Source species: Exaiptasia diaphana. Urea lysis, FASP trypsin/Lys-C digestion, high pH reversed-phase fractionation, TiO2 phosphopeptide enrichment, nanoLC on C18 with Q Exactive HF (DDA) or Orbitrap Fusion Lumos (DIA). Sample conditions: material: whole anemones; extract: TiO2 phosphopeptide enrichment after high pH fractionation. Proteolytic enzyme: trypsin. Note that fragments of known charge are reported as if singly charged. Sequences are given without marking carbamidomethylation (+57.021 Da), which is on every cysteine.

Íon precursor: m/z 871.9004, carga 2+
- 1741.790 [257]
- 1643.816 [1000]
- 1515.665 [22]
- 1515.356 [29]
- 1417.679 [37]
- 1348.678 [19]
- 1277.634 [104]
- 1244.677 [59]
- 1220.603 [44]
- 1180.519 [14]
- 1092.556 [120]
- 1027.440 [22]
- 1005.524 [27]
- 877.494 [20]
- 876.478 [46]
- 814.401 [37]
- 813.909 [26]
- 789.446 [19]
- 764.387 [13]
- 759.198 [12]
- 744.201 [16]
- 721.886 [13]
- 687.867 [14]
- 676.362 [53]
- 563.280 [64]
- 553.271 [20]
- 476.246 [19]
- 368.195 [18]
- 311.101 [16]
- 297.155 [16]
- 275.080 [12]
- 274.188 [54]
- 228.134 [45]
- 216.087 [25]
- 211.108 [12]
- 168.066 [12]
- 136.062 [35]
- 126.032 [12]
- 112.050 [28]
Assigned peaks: {"y2 +VR": 274.188, "y4 +SD": 476.246, "y5 +S": 563.280, "y6 +L": 676.362, "y7 +I": 789.446, "y8 +S": 876.478, "y9 +E": 1005.524, "y10 +S": 1092.556, "y11 +Q": 1220.603, "y12 +G": 1277.634, "y13 +A": 1348.678, "y14 +S[Phospho]": 1515.665, "b2 +VQ": 228.134, "b11": 1180.519, "y14-H3PO4": 1417.679, "b2-NH3": 211.108, "b3-H3PO4": 297.155, "b4-H3PO4": 368.195, "b6-H3PO4": 553.271}
Sequence: VQS[Phospho]AGQSESILSSDVR, 99%
Modified residues: phosphorylation on S3; Molecular formula: C67H116N21O31P; Monoisotopic mass: 1741.7884 Da; Mass error: -1.2 ppm; Matched intensity: 31%; Bonds covered: 12 of 15; Source protein: Dynein heavy chain 3, axonemal-like (A0A913YQ36); Taxon: Exaiptasia diaphana; Neutral mass: 1741.786 Da; Residues the ladder does not order: V1-Q2, S13-D14, V15-R16